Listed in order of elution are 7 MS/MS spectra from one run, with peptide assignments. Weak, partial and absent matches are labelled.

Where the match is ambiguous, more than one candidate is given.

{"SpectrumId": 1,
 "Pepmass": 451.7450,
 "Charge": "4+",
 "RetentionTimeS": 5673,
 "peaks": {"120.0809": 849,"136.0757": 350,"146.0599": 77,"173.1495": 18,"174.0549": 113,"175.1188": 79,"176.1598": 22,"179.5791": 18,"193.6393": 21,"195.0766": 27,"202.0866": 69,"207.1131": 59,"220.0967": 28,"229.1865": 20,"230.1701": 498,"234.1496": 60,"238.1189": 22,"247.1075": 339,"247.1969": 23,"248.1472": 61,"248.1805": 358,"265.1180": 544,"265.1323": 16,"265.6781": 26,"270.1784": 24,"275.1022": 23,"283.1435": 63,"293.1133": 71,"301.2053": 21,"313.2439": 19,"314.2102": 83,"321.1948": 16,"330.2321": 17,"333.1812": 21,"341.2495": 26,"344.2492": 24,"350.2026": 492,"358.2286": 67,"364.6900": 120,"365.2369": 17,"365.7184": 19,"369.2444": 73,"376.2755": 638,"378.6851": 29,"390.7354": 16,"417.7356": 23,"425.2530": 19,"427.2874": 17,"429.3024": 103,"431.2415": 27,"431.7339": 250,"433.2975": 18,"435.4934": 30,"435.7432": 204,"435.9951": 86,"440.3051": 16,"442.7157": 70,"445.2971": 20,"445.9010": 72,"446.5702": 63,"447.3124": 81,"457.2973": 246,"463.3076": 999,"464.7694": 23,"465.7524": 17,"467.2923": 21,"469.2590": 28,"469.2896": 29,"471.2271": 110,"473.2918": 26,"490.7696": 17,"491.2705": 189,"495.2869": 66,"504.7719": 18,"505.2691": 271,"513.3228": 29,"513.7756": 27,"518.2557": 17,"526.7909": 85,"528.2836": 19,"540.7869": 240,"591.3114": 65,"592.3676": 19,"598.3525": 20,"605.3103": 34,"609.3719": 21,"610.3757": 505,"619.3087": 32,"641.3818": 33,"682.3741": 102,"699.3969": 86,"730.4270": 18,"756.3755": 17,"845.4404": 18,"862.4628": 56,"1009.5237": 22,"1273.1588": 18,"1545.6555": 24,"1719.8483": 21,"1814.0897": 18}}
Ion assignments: Imm-F at 120.0809, Imm-Y at 136.0757, b1++ at 193.6393, tag ion at 230.1701, b4++ at 350.2026, y1 at 376.2755, y2-H2O at 429.3024, b5++ at 431.7339, parent-CH4SO++++ at 435.4934, parent-CH4SO++++ M+1 at 435.7432, parent-CH4SO++++ M+2 at 435.9951, y2 at 447.3124, b6++ at 505.2691, b7++ at 540.7869, b8++ at 605.3103, b4-NH3 at 682.3741, b4 at 699.3969, y5-CH4SO at 730.4270, b5-NH3 at 845.4404, b5 at 862.4628, b6 at 1009.5237
Likeliest peptide: (+229.16)-RPTDYFAEM(+15.99)AK(+229.16) selected as M+1
Estimated confidence: near certain
Other possibilities: nothing close
Chemical formula: C75[13C]8H129N17[15N]2O23S
Share of listed intensity explained: 43%
Measured neutral mass: 1802.951 Da (M+1 peak)

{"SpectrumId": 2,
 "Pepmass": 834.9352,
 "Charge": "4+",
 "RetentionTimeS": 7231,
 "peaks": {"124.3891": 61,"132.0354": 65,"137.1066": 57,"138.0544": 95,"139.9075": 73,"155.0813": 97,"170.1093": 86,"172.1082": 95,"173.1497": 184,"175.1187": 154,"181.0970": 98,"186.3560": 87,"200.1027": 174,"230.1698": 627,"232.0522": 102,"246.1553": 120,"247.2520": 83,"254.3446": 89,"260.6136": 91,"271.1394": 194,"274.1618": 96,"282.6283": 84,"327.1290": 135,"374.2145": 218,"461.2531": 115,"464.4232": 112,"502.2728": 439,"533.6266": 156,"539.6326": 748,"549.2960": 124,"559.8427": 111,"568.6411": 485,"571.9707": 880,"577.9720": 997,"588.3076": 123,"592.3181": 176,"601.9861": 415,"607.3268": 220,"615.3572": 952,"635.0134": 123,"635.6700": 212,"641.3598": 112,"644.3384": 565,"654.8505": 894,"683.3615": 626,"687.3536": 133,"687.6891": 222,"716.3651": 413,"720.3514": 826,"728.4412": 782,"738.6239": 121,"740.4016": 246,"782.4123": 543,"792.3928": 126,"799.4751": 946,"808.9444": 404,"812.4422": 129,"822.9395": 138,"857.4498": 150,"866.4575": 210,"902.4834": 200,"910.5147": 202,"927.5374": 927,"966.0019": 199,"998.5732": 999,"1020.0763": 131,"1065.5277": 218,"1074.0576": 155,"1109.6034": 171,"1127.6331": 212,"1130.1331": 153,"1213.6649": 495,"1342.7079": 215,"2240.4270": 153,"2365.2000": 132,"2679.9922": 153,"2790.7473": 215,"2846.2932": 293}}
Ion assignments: none made
Likeliest peptide: none found
Measured neutral mass: 3335.712 Da

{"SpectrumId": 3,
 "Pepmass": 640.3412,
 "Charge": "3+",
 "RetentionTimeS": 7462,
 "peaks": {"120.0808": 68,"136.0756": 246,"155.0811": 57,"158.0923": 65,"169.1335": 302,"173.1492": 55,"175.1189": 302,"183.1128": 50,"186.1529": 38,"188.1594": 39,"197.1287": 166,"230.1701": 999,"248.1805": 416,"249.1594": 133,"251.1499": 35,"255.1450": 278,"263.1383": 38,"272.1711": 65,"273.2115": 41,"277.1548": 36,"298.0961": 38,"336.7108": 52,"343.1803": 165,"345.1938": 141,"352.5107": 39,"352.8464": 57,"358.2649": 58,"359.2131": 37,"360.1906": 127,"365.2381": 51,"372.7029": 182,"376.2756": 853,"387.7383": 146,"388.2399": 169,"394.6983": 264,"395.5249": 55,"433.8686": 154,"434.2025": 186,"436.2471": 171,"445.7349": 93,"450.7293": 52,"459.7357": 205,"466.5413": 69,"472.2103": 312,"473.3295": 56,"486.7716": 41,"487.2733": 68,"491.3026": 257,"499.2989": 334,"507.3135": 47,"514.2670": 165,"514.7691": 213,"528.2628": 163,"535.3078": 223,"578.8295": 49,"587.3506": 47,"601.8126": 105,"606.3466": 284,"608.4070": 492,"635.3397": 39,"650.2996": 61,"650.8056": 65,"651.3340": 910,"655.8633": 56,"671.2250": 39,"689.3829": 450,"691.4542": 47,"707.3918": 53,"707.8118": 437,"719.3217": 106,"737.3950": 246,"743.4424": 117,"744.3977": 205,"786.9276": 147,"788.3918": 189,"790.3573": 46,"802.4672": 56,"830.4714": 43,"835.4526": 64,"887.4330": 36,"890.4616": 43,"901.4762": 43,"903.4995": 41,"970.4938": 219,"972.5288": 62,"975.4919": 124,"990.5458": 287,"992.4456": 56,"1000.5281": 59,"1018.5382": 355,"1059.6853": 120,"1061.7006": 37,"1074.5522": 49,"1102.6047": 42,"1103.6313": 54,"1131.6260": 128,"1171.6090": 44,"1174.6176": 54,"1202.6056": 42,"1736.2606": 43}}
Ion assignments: Imm-F at 120.0808, tag ion at 230.1701, y1-H2O at 358.2649, y1 at 376.2756, b2 at 388.2399, y4++ at 394.6983, y2 at 491.3026, a3 at 507.3135, b3 at 535.3078, b4 at 606.3466, y3 at 651.3340, b5-H2O at 689.3829, b5 at 707.3918, y4 at 788.3918, b6-H2O at 802.4672, y5 at 901.4762, a8 at 990.5458, b8-H2O at 1000.5281, b8 at 1018.5382, a9 at 1103.6313, b9 at 1131.6260
Likeliest peptide: (+229.16)-GTFATLS(-18.01)ELHC(+57.02)DK(+229.16)
Estimated confidence: toss-up
Other possibilities: (+229.16)-GTFATLSE(-18.01)LHC(+57.02)DK(+229.16), long shot; (+229.16)-GTFAT(-18.01)LSELHC(+57.02)DK(+229.16), long shot
Localization is not certain.
Measured neutral mass: 1918.002 Da

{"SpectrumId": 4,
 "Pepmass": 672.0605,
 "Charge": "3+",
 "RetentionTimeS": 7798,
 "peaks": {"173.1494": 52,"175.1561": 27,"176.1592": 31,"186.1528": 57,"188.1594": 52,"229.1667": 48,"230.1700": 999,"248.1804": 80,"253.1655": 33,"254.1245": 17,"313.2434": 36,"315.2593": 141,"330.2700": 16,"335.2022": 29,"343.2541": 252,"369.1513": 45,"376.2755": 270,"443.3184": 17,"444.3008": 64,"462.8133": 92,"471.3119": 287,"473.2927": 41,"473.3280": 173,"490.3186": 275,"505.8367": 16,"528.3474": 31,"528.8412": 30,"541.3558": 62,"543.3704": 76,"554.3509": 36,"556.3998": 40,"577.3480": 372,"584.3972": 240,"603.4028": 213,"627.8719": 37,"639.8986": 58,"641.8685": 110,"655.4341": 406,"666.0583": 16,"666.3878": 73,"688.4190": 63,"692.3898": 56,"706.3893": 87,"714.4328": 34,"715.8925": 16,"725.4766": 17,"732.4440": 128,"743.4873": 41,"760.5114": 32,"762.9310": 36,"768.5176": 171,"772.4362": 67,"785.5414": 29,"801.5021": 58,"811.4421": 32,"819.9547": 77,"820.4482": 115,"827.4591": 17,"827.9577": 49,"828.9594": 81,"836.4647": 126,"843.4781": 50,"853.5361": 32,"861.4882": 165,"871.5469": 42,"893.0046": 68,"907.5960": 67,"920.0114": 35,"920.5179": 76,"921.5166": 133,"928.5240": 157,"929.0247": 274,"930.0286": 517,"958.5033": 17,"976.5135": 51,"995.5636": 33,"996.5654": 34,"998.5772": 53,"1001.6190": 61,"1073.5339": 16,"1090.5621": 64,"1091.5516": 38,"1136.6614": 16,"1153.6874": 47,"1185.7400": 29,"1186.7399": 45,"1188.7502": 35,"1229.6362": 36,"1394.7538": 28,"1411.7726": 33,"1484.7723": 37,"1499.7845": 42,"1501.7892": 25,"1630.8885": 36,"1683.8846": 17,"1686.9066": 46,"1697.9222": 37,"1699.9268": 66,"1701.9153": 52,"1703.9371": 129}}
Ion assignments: tag ion at 230.1700, a1 at 315.2593, b1 at 343.2541, y1 at 376.2755, a2 at 443.3184, b6++ at 462.8133, b2 at 471.3119, y2-NH3 at 473.2927, y2 at 490.3186, a3 at 556.3998, b8++ at 577.3480, b3 at 584.3972, y3 at 603.4028, b9++ at 641.8685, b4 at 655.4341, parent-H2O+++ at 666.0583, parent-NH3+++ at 666.3878, b10++ at 706.3893, y4-H2O at 714.4328, y10++ at 715.8925, y4 at 732.4440, b11++ at 762.9310, b5 at 768.5176, y11++ at 772.4362, b12-NH3++ at 811.4421, b12++ at 819.9547, y12-H2O++ at 827.4591, y12-NH3++ at 827.9577, y12++ at 836.4647, y5-H2O at 843.4781, y5 at 861.4882, b6-NH3 at 907.5960, y6-H2O at 958.5033, y6 at 976.5135, y7-NH3 at 1073.5339, y7 at 1090.5621, b8-NH3 at 1136.6614, b8 at 1153.6874, y8-NH3 at 1229.6362, b10-NH3 at 1394.7538, b10 at 1411.7726
Likeliest peptide: (+229.16)-LQLAIRNDEELNK(+229.16)
Estimated confidence: near certain
Other possibilities: nothing close
Chemical formula: C82[13C]8H154N22[15N]2O27
Share of listed intensity explained: 58%
Measured neutral mass: 2013.160 Da

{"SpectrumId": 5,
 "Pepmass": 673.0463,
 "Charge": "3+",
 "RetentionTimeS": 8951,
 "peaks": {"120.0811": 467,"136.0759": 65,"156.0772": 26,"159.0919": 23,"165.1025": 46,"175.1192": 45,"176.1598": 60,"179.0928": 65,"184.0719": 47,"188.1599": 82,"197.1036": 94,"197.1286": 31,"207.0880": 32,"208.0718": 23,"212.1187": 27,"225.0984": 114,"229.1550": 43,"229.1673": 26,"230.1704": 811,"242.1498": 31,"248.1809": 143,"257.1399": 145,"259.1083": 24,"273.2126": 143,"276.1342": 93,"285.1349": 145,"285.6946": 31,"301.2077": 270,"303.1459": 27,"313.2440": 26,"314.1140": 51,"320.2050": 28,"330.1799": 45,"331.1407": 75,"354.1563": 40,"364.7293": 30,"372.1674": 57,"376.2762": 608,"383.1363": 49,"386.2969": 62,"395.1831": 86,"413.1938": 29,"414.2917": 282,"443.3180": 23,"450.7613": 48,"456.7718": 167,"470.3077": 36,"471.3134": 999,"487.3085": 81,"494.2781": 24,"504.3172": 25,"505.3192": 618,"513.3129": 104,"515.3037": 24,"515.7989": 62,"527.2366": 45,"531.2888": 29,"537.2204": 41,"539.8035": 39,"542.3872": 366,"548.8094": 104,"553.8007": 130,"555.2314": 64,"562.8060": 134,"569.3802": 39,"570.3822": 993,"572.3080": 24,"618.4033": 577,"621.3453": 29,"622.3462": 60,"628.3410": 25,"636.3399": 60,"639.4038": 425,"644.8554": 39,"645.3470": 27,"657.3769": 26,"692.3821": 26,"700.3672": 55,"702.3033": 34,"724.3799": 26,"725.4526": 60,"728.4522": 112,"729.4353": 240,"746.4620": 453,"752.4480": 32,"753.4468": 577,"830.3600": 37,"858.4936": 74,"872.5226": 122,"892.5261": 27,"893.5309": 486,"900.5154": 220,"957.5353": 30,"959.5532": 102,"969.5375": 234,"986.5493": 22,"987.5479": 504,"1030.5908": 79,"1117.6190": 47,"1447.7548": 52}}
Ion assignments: Imm-F at 120.0811, internal S(-18.01)N-CO at 156.0772, internal S(-18.01)N at 184.0719, internal SH-CO at 197.1036, internal SH-H2O at 207.0880, internal SH at 225.0984, tag ion at 230.1704, internal QI at 242.1498, internal HF-CO at 257.1399, a1 at 273.2126, internal FQ at 276.1342, internal HF at 285.1349, b1 at 301.2077, internal S(-18.01)NF at 331.1407, internal FSH-H2O at 354.1563, y4-H2O++ at 364.7293, internal FSH at 372.1674, y1 at 376.2762, a2 at 386.2969, internal HFQ at 413.1938, b2 at 414.2917, a3 at 443.3180, b3 at 471.3134, y2-H2O at 487.3085, y2 at 505.3192, y6++ at 515.7989, a4 at 542.3872, b9-H2O++ at 553.8007, b9++ at 562.8060, b4 at 570.3822, y3 at 618.4033, b10++ at 636.3399, b5 at 639.4038, b11++ at 700.3672, y10++ at 724.3799, a6 at 725.4526, y4-H2O at 728.4522, y4-NH3 at 729.4353, y4 at 746.4620, b6 at 753.4468, a7 at 872.5226, y5 at 893.5309, b7 at 900.5154, a8 at 959.5532, b8-H2O at 969.5375, b8 at 987.5479, y6 at 1030.5908, y7 at 1117.6190, y10 at 1447.7548
Likeliest peptide: (+229.16)-ALGVS(-18.01)NFSHFQIEK(+229.16)
Estimated confidence: very likely
Other possibilities: nothing close
Chemical formula: C88[13C]8H147N21[15N]2O24
Share of listed intensity explained: 83%
Measured neutral mass: 2016.117 Da

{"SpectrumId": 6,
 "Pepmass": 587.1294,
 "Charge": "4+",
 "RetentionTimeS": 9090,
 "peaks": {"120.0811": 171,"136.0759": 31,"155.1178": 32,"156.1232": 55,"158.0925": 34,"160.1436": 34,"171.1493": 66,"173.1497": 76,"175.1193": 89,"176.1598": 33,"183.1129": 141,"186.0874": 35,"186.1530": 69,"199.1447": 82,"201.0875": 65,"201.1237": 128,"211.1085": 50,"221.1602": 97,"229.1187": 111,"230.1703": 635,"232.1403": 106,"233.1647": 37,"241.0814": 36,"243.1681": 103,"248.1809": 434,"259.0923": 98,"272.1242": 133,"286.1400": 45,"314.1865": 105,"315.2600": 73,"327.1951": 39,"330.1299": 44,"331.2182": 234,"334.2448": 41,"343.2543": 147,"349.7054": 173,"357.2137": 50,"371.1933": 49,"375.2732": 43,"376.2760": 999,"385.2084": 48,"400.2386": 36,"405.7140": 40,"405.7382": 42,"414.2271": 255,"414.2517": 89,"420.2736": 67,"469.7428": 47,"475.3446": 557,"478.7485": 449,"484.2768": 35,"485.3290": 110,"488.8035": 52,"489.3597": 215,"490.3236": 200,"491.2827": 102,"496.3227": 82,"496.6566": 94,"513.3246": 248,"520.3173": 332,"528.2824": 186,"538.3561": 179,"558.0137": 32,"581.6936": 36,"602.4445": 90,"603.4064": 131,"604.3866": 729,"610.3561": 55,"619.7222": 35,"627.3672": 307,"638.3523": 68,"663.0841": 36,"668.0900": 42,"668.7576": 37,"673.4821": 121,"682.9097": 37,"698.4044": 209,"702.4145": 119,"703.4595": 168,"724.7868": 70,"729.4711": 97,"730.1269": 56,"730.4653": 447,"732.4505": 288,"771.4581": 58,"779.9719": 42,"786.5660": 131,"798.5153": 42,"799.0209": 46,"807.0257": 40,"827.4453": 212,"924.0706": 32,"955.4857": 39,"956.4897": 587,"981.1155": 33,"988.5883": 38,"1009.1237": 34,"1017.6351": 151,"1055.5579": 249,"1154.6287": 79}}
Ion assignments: Imm-F at 120.0811, tag ion at 230.1703, a1 at 315.2600, b1 at 343.2543, y1 at 376.2760, y2 at 489.3597, b2 at 490.3236, b9+++ at 520.3173, y10+++ at 538.3561, b10+++ at 558.0137, b11+++ at 581.6936, y3 at 602.4445, b3 at 603.4064, y13+++ at 668.0900, y4 at 673.4821, b4 at 732.4505, b9-NH3++ at 771.4581, b9++ at 779.9719, y5 at 786.5660, y10-NH3++ at 798.5153, y10-NH3++ M+1 at 799.0209, y10++ at 807.0257
Likeliest peptide: (+229.16)-LFLEPTRK(+229.16)DIALLK(+229.16) selected as M+1
Estimated confidence: near certain
Other possibilities: nothing close
Chemical formula: C102[13C]12H193N22[15N]3O26
Share of listed intensity explained: 30%
Measured neutral mass: 2344.488 Da (M+1 peak)

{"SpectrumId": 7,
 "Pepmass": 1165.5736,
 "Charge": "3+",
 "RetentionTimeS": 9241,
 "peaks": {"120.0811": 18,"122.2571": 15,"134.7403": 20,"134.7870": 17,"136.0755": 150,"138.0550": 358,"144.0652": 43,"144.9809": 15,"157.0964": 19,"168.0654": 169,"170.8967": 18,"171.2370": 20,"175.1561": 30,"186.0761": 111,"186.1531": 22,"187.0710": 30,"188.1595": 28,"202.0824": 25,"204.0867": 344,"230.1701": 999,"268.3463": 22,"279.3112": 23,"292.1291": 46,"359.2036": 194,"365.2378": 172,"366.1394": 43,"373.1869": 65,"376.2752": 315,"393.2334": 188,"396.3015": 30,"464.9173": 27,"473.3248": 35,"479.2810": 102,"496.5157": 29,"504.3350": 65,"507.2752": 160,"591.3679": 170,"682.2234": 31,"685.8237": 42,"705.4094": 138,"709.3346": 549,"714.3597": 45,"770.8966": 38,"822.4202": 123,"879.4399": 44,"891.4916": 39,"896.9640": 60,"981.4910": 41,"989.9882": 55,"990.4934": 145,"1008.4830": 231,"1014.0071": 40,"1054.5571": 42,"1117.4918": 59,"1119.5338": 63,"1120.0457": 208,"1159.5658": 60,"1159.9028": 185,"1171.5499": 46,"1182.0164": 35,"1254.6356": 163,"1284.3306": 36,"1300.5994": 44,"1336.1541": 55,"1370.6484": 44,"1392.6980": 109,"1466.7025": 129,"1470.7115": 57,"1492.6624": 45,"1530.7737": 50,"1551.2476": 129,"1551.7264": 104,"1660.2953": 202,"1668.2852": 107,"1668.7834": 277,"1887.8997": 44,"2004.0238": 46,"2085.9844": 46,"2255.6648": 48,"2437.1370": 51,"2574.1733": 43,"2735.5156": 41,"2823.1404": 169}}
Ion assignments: Imm-Y at 136.0755, tag ion at 230.1701, a1 at 365.2378, y1 at 376.2752, b1 at 393.2334, a2 at 479.2810, y2 at 504.3350, b2 at 507.2752, y3 at 591.3679, y4 at 705.4094, b4 at 709.3346, b5 at 822.4202, b6 at 879.4399, y5 at 891.4916, y13++ at 896.9640, b7 at 1008.4830, b16++ at 1014.0071, y6 at 1054.5571, b18++ at 1120.0457, b8 at 1171.5499, y8 at 1254.6356, b9 at 1300.5994, y21++ at 1336.1541, y22++ at 1392.6980, y10 at 1466.7025, b11 at 1470.7115
Likeliest peptide: (+229.16)-YNSDLGEYQ(+0.98)AVTELGRPDAEYWNSQK(+229.16) selected as M+2
Estimated confidence: very likely
Other possibilities: nothing close
Chemical formula: C149[13C]8H232N36[15N]2O52
Share of listed intensity explained: 52%
Measured neutral mass: 3493.699 Da (M+2 peak)

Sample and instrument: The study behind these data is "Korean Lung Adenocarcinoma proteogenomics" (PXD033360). Sample species: Homo sapiens. Conditions of this sample: material: lung tissue; clinical group: never-smoker lung adenocarcinoma without EGFR or ALK alteration; extract: tryptic peptides, high-pH reversed-phase fraction, global proteome; fraction: 5. Protease: trypsin. Spectra from Q Exactive, fragmentation method HCD.